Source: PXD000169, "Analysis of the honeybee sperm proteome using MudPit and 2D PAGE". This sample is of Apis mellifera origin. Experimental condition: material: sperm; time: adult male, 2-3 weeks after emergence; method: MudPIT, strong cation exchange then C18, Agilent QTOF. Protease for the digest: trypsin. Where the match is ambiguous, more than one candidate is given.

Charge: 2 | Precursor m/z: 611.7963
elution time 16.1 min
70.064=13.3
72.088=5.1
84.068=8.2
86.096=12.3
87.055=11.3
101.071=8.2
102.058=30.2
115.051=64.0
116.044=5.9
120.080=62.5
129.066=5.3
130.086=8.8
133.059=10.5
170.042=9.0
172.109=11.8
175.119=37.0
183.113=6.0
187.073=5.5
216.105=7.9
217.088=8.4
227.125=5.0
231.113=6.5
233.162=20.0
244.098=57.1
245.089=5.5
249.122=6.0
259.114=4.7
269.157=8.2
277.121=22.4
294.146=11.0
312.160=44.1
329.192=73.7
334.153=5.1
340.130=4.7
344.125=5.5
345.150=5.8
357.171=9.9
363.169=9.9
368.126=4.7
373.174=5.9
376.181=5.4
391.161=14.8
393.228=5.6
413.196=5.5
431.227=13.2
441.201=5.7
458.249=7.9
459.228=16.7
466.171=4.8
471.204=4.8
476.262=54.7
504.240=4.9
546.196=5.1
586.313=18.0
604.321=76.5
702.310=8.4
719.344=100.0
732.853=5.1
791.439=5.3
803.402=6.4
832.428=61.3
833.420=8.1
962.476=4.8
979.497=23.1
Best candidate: GGEFLDQFPGR
Confidence: near certain, 99%
Modified residues: none
Monoisotopic mass: 1221.5778 Da
Mass error: +0.2 ppm
Bonds covered: 8 of 10
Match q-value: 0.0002
Protein match: Uncharacterized protein LOC551661 (LOC551661, A0A7M7R7T4)
Protein's organism: Apis mellifera
Observed mass: 1221.578 Da
Peptide ends: one end was not made by the enzyme
Residues whose order the peaks leave open: P9-G10
Interpreted peaks: 70.064 = imm P; 86.096 = imm L/I; 87.055 = a2; 101.071 = imm Q; 102.058 = imm E; 115.051 = b2; 120.080 = imm F; 175.119 = y1; 187.073 = internal-GE; 244.098 = b3; 249.122 = internal-EF-CO; 277.121 = internal-EF; 294.146 = y5-NH3 2+; 312.160 = y3-NH3; 329.192 = y3; 357.171 = internal-LDQ; 363.169 = a4; 376.181 = internal-FLD; 391.161 = b4; 458.249 = y4-H2O; 459.228 = y4-NH3; 476.262 = y4; 504.240 = b5; 604.321 = y5; 702.310 = y6-NH3; 719.344 = y6; 832.428 = y7; 833.420 = y7 isotope; 962.476 = y8-NH3; 979.497 = y8